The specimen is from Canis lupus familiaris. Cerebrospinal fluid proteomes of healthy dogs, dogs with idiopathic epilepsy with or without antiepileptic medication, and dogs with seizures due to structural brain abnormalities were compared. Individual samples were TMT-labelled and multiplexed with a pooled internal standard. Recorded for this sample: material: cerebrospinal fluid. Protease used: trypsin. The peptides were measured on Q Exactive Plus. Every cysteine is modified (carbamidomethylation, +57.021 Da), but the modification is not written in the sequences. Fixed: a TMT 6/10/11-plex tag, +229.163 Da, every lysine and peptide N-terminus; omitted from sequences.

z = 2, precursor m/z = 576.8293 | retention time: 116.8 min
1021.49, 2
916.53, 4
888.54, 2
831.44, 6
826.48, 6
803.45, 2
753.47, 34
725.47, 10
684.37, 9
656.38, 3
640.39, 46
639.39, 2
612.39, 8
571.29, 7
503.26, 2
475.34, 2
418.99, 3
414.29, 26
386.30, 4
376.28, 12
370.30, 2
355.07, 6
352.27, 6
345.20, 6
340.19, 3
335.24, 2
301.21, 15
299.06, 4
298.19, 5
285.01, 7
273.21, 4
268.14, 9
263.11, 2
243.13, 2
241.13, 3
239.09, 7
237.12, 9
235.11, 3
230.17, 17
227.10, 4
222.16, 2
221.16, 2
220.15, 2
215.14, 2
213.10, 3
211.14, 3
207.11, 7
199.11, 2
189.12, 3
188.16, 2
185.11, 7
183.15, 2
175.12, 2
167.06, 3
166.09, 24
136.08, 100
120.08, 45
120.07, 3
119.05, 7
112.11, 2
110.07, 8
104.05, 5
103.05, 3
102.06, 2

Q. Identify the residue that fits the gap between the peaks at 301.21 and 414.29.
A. The gap amounts to 113.08; the matching residue is leucine or isoleucine (L/I) at residue mass 113.08.

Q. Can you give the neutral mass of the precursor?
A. 1151.644 Da [(m/z − 1.00728) × 2].

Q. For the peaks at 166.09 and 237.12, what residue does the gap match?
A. For a gap of 71.03, the match is alanine (A), with residue mass 71.04.

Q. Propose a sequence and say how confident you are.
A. ALPELYAF
Confidence in the match: confident

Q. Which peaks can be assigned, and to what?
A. immonium E at 102.06 | immonium F at 120.08 | immonium Y at 136.08 | y1 at 166.09 | int. LP-CO at 183.15 | int. PE-CO at 199.11 | int. YA-CO at 207.11 | int. LP at 211.14 | int. EL-CO at 215.14 | int. PE at 227.10 | whole tag at 230.17 | int. YA at 235.11 | y2 at 237.12 | int. EL at 243.13 | a1 at 273.21 | b1 at 301.21 | int. LPE at 340.19 | a2 at 386.30 | b2 at 414.29 | a4 at 612.39 | b4 at 640.39 | a5 at 725.47 | b5 at 753.47 | a6 at 888.54 | b6 at 916.53

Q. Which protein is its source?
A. Neuronal pentraxin receptor (NPTXR, A0A8P0TMK2), residues 485 to 492 (not unique: other genes encoding it, 1).

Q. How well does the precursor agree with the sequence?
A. By calculation the m/z is 576.8288, which means an error of +0.9 ppm.

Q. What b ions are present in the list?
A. b1, b2, b4, b5 and b6.

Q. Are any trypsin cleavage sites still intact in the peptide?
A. There are none.